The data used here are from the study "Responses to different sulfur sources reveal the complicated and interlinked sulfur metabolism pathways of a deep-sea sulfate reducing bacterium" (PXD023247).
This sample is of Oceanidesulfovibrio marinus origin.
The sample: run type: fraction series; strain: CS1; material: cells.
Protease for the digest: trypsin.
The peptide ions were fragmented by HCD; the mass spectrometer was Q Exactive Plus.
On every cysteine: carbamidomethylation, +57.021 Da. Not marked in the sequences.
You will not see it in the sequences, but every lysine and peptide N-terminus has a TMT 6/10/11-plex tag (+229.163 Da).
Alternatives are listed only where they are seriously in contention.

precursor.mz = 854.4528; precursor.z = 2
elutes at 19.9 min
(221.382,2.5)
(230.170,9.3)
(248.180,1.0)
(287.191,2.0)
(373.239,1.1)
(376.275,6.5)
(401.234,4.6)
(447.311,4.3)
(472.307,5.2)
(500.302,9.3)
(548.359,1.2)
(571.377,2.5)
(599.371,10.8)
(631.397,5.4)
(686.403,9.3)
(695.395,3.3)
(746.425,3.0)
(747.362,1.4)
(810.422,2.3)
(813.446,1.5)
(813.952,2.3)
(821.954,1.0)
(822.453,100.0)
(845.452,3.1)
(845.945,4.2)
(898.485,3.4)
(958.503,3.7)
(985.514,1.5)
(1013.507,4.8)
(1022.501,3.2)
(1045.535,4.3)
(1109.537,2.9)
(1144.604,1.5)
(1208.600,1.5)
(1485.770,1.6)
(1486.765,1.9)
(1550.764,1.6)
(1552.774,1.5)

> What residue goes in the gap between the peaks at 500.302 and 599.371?
Gap 99.069: valine (V), residue mass 99.068.

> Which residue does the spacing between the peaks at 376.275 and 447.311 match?
The spacing of 71.036 matches alanine (A), whose residue mass is 71.037.

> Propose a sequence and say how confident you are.
1. GNVVSPDDM(+15.99)TAK - almost certain, 99%

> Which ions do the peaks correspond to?
230.17 [cleaved tag], 287.19 [b1], 373.24 [a2], 376.28 [y1], 401.23 [b2], 447.31 [y2], 472.31 [a3], 500.30 [b3], 548.36 [y3], 571.38 [a4], 599.37 [b4], 631.40 [y4-CH4SO], 686.40 [b5], 695.40 [y4], 746.43 [y5-CH4SO], 810.42 [y5], 822.45 [prec-CH4SO^2], 845.45 [prec-H2O^2], 845.95 [prec-NH3^2], 898.49 [b7], 958.50 [y7-CH4SO], 985.51 [a8], 1013.51 [b8], 1022.50 [y7], 1045.54 [y8-CH4SO], 1109.54 [y8], 1144.60 [y9-CH4SO], 1208.60 [y9]

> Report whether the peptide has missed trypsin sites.
No, none.

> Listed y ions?
y1, y2, y3, y4, y5, y7, y8 and y9.

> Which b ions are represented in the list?
b1, b2, b3, b4, b5, b7 and b8.